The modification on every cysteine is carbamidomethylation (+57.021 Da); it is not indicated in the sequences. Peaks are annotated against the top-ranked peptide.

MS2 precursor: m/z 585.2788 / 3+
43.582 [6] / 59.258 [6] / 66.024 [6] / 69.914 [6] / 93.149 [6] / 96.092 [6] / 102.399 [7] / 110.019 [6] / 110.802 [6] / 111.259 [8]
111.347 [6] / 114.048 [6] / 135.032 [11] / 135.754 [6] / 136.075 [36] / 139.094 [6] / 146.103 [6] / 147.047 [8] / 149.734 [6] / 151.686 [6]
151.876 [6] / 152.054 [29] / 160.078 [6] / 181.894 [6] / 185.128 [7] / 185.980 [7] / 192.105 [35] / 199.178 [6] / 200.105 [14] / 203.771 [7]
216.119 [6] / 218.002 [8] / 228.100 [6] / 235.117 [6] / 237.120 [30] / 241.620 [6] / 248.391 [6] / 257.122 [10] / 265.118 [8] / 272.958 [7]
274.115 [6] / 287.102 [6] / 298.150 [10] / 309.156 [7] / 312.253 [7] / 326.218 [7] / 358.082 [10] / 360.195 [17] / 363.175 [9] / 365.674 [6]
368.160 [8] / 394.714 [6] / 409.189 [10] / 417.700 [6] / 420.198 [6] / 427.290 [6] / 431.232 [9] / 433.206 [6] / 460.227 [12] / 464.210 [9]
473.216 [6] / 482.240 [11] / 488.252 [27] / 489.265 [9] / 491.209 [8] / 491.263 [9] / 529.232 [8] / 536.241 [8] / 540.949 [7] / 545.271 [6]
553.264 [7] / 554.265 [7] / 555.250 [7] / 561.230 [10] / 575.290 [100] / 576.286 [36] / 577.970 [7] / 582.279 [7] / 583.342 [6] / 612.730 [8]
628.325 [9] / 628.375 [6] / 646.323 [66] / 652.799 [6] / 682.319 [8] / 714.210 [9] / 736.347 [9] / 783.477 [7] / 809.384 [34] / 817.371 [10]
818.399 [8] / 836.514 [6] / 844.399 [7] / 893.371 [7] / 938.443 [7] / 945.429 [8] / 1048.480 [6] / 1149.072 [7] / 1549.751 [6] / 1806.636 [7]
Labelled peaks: 360.195 (y3+), 431.232 (y4+), 216.119 (y4++), 488.252 (y5+), 575.290 (y6+), 646.323 (y7+), 809.384 (y8+), 265.118 (b2+), 433.206 (b4+), 817.371 (b8+), 945.429 (b9+), 460.227 (y9-H2O++), 1048.480 (y11-NH3+), 652.799 (y13-NH3++), 736.347 (y15-H2O++), 237.120 (a2+), 257.122 (int QGA), 553.264 (int PAQQGA), 136.075 (imm(Y))
Assignment: YTPAQQGAQYASGAGQR
Match confidence: almost certain, 99%
Calculated monoisotopic mass: 1752.8180 Da | Error: -1.9 ppm | Share of listed intensity explained: 38% | Source protein: SKI-interacting protein SKIP SNW domain-containing protein (CHLRE_01g051100v5, A0A2K3E831) | Location: 173-189 | Organism: Chlamydomonas reinhardtii | Measured neutral mass: 1752.815 Da | Order taken from the database: Y1-T2, P3-A4, Q5-A8, G15-R17

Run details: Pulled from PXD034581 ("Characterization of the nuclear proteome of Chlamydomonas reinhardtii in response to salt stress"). The biological source of the sample is Chlamydomonas reinhardtii. Experimental condition: strain: CC-503 cw92 mt+; material: cells; extract: nuclear proteins; medium: TAP medium; time: 24 h. The proteins had been digested by trypsin. Acquisition was done on maXis.